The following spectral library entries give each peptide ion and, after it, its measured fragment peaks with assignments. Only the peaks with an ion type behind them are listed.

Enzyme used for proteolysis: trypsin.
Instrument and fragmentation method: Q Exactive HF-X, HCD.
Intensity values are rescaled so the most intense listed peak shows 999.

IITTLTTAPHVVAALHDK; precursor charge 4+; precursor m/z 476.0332
110.073,249 [H immonium]
129.104,271 [y(1)-H2O+]
130.088,338 [y(1)-NH3+]
147.115,126 [y(1)+]
199.183,999 [a(2)+]
227.178,333 [b(2)+]
248.135,122 [y(4)-NH3++]
262.143,121 [y(2)+]
399.202,125 [y(3)+]
495.285,152 [y(9)++]
543.813,487 [y(10)++]
579.333,103 [y(11)++]
629.854,160 [y(12)++]
654.366,136 [y(6)+]
680.382,397 [y(13)++]
736.924,245 [y(14)++]
753.435,272 [y(7)+]
852.507,177 [y(8)+]
1086.621,169 [y(10)+]
How sure: very high

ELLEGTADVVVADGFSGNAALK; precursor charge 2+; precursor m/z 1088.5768
129.104,173 [y(1)-H2O+]
147.115,196 [y(1)+]
215.142,241 [a(2)+]
243.137,706 [b(2)+]
338.212,169 [b(3)-H2O+]
356.225,223 [b(3)+]
625.327,195 [b(6)-H2O+]
660.370,363 [y(7)+]
829.400,237 [b(8)+]
864.469,644 [y(9)+]
910.456,171 [b(9)-H2O+]
928.471,273 [b(9)+]
979.497,472 [y(10)+]
1009.540,154 [b(10)-H2O+]
1050.535,923 [y(11)+]
1149.605,999 [y(12)+]
1248.672,826 [y(13)+]
1347.738,263 [y(14)+]
1462.771,399 [y(15)+]
1533.812,282 [y(16)+]
1691.890,190 [y(18)+]
How sure: very high

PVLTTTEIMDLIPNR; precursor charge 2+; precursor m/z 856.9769
169.136,743 [a(2)+]
175.122,73 [y(1)+]
185.167,55 [internal VL-CO]
197.131,999 [b(2)+]
201.126,220 [internal DL-CO]
213.163,93 [internal VL]
215.142,60 [internal LT]
229.121,146 [internal DL]
310.216,406 [b(3)+]
369.192,80 [y(3)-NH3+]
386.219,884 [y(3)+]
393.255,112 [b(4)-H2O+]
411.266,176 [b(4)+]
494.303,96 [b(5)-H2O+]
499.304,156 [y(4)+]
512.315,46 [b(5)+]
595.355,58 [b(6)-H2O+]
612.390,224 [y(5)+]
724.396,67 [b(7)-H2O+]
727.420,145 [y(6)+]
742.409,87 [b(7)+]
847.966,63 [prec-H2O++]
971.544,285 [y(8)+]
1100.588,225 [y(9)+]
1201.639,352 [y(10)+]
1214.640,60 [b(11)+]
1302.688,376 [y(11)+]
1403.737,463 [y(12)+]
1516.824,315 [y(13)+]
How sure: very high

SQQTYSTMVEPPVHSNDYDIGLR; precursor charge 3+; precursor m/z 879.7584
101.073,112 [Q immonium]
136.078,51 [Y immonium]
175.121,121 [y(1)+]
199.074,46 [b(2)-NH3+]
212.106,47 [internal QT-H2O]
216.101,329 [b(2)+]
230.116,77 [internal QT]
294.186,33 [internal PPV]
327.136,41 [b(3)-NH3+]
344.160,126 [b(3)+]
427.200,84 [b(4)-H2O+]
445.213,90 [b(4)+]
458.314,161 [y(4)+]
590.269,59 [b(5)-H2O+]
595.296,31 [y(10)++]
677.289,30 [b(6)-H2O+]
693.354,62 [y(12)++]
736.409,65 [y(6)+]
741.880,999 [y(13)++]
797.396,120 [y(14)-H2O++]
806.406,44 [y(14)++]
855.939,66 [y(15)++]
874.093,34 [prec-NH3+++]
921.459,86 [y(16)++]
971.986,70 [y(17)++]
1015.497,213 [y(18)++]
1052.521,81 [y(9)+]
1097.030,157 [y(19)++]
1147.564,111 [y(20)++]
1189.577,67 [y(10)+]
1203.085,53 [y(21)-NH3++]
1211.599,56 [y(21)++]
1385.689,61 [y(12)+]
1482.756,215 [y(13)+]
1611.817,43 [y(14)+]
How sure: very high